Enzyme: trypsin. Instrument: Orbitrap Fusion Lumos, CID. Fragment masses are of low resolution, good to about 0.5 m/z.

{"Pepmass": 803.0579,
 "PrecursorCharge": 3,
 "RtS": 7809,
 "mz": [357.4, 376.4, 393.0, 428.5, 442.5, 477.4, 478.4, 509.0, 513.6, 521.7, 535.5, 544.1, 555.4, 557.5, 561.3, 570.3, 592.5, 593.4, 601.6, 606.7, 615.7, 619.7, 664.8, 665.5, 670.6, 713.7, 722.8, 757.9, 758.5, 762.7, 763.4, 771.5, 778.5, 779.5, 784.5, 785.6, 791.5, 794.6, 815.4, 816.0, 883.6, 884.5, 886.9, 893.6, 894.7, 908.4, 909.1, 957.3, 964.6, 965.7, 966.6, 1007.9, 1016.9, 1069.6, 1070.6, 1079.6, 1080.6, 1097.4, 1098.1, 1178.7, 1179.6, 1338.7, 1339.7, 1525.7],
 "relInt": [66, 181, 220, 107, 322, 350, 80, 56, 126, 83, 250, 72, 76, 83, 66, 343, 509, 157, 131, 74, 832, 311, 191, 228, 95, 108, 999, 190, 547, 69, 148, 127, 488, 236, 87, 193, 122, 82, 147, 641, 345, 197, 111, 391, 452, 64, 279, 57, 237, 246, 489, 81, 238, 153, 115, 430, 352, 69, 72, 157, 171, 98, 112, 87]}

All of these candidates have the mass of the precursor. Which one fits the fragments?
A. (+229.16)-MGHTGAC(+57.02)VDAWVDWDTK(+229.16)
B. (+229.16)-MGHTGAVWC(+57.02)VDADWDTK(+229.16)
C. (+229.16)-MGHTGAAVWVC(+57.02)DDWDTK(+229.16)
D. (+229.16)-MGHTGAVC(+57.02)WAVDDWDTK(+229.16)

B.

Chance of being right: 99%
Fragment assignments:
357.4: b5²⁺
376.4: y1
393.0: b6²⁺
442.5: b7²⁺
477.4: y2
478.4: y2+i
535.5: b8²⁺
555.4: b3
592.5: y3
593.4: y3+i
615.7: b9²⁺
664.8: b10²⁺
722.8: b11²⁺
757.9: b12²⁺
762.7: y10²⁺
778.5: y4
779.5: y4+i
784.5: b6
815.4: b13²⁺
883.6: b7
884.5: b7+i
893.6: y5
908.4: b14²⁺
957.3: b15-H2O²⁺
964.6: y6
1016.9: b16²⁺
1069.6: b8
1070.6: b8+i
1079.6: y7
1080.6: y7+i
1178.7: y8
1338.7: y9